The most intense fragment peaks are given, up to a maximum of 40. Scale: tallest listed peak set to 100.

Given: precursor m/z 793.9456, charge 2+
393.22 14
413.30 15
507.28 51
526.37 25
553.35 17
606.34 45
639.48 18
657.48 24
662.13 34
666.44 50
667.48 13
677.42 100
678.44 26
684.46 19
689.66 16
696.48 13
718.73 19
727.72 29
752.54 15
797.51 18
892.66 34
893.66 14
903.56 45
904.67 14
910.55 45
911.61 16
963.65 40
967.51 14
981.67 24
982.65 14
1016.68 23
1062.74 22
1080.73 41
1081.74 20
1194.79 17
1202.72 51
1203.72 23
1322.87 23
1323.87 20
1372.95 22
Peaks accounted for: 393.22 y3 +KMD, 507.28 y4 +N, 606.34 y5 +V, 677.42 y6 +A, 903.56 y8 +II, 1016.68 y9 +L, 1202.72 y11 +GE, 1372.95 y13 +GI, 684.46 b7, 797.51 b8 +I, 910.55 b9 +I, 981.67 b10 +A, 1080.73 b11 +V, 1194.79 b12 +N, 1322.87 b13 +K, 662.13 b13++, 727.72 b14++ +M, 553.35 b6-H2O, 666.44 b7-H2O, 892.66 b9-H2O, 963.65 b10-H2O, 1062.74 b11-H2O, 667.48 b7-H2O iso1, 678.44 y6 iso1, 893.66 b9-H2O iso1, 904.67 y8 iso1, 911.61 b9 iso1, 982.65 b10 iso1, 1081.74 b11 iso1, 1203.72 y11 iso1, 1323.87 b13 iso1
Match: TLGIGELIIAVNKMD [0.99]
Modified residues: none | Chemical formula: C70H123N17O22S | Calculated mass: 1585.8749 Da | Precursor error: +1.1 ppm | Intensity explained: 85% | Observed mass: 1585.877 Da | Peptide ends: one end was not made by the enzyme | Residues whose order the peaks leave open: T1-L2, G3-I4, G5-E6

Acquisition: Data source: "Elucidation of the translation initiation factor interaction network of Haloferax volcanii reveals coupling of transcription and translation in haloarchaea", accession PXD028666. Sample species: Haloferax volcanii. Conditions of this sample: material: cytoplasmic extract, nickel affinity eluate; extract: His6-tag co-affinity isolation, tryptic digest. The digest was prepared with trypsin. MS instrument: LTQ Orbitrap Velos | fragmentation: CID. Fragments were measured at unit resolution, so match them within 0.5 m/z.